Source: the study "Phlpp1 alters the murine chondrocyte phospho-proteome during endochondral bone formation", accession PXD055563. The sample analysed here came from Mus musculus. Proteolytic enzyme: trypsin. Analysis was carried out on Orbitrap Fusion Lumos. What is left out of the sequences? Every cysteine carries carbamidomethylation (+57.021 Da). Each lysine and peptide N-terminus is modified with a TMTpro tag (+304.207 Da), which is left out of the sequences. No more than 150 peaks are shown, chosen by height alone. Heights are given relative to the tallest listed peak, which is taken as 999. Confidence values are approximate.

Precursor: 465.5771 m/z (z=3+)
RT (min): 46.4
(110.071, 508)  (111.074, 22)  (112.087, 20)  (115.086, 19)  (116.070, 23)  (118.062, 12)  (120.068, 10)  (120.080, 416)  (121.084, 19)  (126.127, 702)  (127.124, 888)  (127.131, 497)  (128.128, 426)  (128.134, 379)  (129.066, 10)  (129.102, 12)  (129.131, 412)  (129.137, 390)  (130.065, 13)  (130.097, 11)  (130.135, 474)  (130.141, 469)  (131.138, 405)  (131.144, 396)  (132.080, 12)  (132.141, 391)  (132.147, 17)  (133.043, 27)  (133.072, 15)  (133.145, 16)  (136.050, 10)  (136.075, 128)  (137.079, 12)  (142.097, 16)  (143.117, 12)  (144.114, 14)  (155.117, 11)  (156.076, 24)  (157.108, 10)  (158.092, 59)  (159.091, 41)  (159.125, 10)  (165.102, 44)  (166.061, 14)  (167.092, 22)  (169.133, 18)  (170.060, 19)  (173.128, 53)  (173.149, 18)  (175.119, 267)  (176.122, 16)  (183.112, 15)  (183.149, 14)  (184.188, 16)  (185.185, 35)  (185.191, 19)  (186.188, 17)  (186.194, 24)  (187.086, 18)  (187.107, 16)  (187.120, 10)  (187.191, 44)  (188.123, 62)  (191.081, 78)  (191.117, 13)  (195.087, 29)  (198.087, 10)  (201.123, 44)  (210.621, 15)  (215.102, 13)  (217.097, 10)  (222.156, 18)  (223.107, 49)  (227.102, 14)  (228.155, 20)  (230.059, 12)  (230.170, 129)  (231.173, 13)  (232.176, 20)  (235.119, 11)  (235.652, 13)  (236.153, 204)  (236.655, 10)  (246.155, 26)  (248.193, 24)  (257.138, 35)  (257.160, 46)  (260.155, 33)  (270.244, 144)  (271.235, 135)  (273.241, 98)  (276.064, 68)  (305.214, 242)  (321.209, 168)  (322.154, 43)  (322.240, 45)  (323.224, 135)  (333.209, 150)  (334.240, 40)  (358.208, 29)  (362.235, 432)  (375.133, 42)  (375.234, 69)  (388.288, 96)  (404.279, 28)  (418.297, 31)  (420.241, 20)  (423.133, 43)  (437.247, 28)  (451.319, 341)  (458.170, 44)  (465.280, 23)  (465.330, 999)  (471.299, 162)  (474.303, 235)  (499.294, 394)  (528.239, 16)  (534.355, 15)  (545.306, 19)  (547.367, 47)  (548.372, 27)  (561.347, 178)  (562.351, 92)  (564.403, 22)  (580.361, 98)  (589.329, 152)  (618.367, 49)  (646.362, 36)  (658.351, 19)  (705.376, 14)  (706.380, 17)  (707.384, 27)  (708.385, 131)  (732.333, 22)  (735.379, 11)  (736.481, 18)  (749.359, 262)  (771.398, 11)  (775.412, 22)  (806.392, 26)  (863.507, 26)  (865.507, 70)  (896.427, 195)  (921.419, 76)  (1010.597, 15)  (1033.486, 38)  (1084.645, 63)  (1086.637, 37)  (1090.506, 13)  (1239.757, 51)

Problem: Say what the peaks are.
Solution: 175.12 is y1 +R | 375.23 is y3 +TV | 188.12 is y3^2 | 474.30 is y4 +V | 589.33 is y5 +D | 749.36 is y6 +C | 896.43 is y7 +F | 1033.49 is y8 +H | 362.24 is b1 +G | 499.29 is b2 +H | 646.36 is b3 +F | 806.39 is b4 +C | 921.42 is b5 +D | 157.11 is y1-18 | 158.09 is y1-17 | 257.16 is y2-17 | 358.21 is y3-17 | 732.33 is y6-17 | 334.24 is a1 | 471.30 is a2 | 618.37 is a3 | 173.13 is internal VT-28 | 183.11 is internal VT-18 | 187.11 is internal DV-28 | 201.12 is internal VT | 215.10 is internal DV | 276.06 is internal CD | 375.13 is internal CDV | 423.13 is internal FCD | 110.07 is Imm-H | 112.09 is Imm-R-17 | 120.08 is Imm-F | 133.04 is Imm-C(cam) | 305.21 is tag ion | 126.13 is tag reporter | 127.12 is tag reporter | 127.13 is tag reporter | 128.13 is tag reporter | 128.13 is tag reporter | 129.13 is tag reporter | 129.14 is tag reporter | 130.14 is tag reporter | 130.14 is tag reporter | 131.14 is tag reporter | 131.14 is tag reporter | 132.14 is tag reporter | 132.15 is tag reporter | 133.15 is tag reporter | 111.07 is Imm-H+i | 121.08 is Imm-F+i | 176.12 is y1+i

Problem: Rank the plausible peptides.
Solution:
1. GHFCDVTVR - 0.99

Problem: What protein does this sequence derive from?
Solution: Zinc finger and BTB domain-containing protein 45 (Zbtb45, Q52KG4), residues 30 to 38 (shared; other genes: 1).

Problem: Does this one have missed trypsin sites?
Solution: None were missed.

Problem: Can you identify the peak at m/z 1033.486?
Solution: The peak at m/z 1033.486 is y8: the last 8 residues (HFCDVTVR), charge 1+.